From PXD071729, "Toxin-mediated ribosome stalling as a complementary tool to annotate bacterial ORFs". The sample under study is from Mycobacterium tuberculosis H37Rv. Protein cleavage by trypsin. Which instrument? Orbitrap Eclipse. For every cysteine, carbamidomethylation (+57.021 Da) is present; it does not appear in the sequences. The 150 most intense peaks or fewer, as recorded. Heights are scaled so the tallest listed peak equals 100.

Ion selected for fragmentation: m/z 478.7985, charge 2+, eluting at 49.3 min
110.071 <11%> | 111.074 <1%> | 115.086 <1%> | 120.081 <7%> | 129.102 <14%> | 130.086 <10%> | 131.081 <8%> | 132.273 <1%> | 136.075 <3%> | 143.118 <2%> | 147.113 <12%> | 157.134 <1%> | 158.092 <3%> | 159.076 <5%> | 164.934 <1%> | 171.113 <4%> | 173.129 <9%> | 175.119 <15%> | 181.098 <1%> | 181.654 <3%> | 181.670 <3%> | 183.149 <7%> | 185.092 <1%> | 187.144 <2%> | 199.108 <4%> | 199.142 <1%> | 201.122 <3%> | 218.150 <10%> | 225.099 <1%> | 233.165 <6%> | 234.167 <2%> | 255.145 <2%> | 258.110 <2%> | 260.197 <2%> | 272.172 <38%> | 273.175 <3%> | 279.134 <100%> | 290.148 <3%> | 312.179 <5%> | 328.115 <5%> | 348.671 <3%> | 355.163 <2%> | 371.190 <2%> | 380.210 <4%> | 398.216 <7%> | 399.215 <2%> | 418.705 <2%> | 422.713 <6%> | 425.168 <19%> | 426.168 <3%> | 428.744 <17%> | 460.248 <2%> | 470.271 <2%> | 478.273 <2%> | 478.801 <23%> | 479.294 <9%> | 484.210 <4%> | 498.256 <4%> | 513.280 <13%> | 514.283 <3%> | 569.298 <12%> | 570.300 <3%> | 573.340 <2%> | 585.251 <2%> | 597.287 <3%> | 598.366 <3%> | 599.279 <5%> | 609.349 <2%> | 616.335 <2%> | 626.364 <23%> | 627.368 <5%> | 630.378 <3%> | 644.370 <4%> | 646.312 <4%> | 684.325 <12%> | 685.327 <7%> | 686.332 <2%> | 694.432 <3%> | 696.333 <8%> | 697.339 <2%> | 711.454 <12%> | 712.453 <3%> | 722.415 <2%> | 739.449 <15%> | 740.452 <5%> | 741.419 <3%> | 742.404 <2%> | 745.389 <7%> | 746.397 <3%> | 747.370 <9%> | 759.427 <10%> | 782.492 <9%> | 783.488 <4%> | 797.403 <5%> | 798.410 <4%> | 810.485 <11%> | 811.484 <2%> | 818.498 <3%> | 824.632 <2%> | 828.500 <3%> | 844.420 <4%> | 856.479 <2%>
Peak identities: 147.11 -> y1 | 218.15 -> y2 | 513.28 -> b4 | 626.36 -> b5 | 739.45 -> b6 | 810.49 -> b7 | 129.10 -> y1-H2O | 130.09 -> y1-NH3 | 201.12 -> y2-NH3 | 722.42 -> b6-NH3 | 598.37 -> a5 | 711.45 -> a6 | 782.49 -> a7 | 478.80 -> parent^2 | 514.28 -> b4 M+1 | 627.37 -> b5 M+1 | 712.45 -> a6 M+1 | 740.45 -> b6 M+1 | 811.48 -> b7 M+1
Top candidate: RNIELLAK, fairly high
Formula: C42H77N13O12 | Theoretical neutral mass: 955.5815 Da | Error: +1.0 ppm | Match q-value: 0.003 | Protein match: Probable methyltransferase/methylase (Rv0567, O53764) | Location: 158-165 | Protein's organism: Mycobacterium tuberculosis